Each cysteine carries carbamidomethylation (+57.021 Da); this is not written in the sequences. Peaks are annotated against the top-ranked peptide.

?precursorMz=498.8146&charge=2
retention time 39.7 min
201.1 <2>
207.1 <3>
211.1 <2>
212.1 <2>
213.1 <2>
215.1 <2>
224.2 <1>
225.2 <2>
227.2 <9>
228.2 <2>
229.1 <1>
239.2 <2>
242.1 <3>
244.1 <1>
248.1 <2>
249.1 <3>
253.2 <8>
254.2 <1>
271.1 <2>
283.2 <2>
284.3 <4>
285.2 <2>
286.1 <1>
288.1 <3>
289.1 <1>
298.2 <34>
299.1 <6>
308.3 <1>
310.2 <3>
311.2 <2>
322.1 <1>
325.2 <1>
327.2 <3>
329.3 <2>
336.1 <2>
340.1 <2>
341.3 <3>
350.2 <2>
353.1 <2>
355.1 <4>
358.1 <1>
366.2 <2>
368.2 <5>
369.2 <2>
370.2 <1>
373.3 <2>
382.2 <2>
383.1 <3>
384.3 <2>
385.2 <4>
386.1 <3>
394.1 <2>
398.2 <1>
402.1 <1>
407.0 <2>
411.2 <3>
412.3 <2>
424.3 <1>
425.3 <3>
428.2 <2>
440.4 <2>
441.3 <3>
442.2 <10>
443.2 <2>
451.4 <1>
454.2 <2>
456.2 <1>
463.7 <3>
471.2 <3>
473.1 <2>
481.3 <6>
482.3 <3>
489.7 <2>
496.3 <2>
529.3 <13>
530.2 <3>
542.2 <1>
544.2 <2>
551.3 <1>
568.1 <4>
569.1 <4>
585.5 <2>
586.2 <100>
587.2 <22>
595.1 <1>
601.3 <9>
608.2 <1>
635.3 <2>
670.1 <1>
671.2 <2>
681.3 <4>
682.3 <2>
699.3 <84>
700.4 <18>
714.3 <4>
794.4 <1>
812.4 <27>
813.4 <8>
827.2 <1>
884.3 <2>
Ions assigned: y2 = 288.1 | y3 = 385.2 | y4 = 442.2 | y5 = 529.3 | y6 = 586.2 | y7 = 699.3 | y7²⁺ = 350.2 | y8 = 812.4 | b3 = 298.2 | b4 = 411.2 | y3-NH3 = 368.2 | y4-NH3 = 425.3 | a4 = 383.1 | y4 iso1 = 443.2 | y5 iso1 = 530.2 | y6 iso1 = 587.2 | y7 iso1 = 700.4 | y8 iso1 = 813.4
Top candidate: ALIIGSGPIR
How sure: very strong
Runners-up: n/a
Mods: none | Mass error: +1.9 ppm | Explained intensity: 64% | From protein: Carbamoyl phosphate synthase arginine-specific large chain (carB, P18185) | Location: 558-567 | Species: Bacillus subtilis | Precursor neutral mass: 995.615 Da

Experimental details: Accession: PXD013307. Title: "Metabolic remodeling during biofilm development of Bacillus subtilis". The sample is from Bacillus subtilis subsp. subtilis NCIB 3610 = ATCC 6051 = DSM 10. Sample conditions: strain: NCIB 3610; material: pellicle biofilm cells; time: 32 h. The peptides come from proteins digested with trypsin. Fragmentation type: HCD. Fragment masses are of low resolution, good to about 0.5 m/z.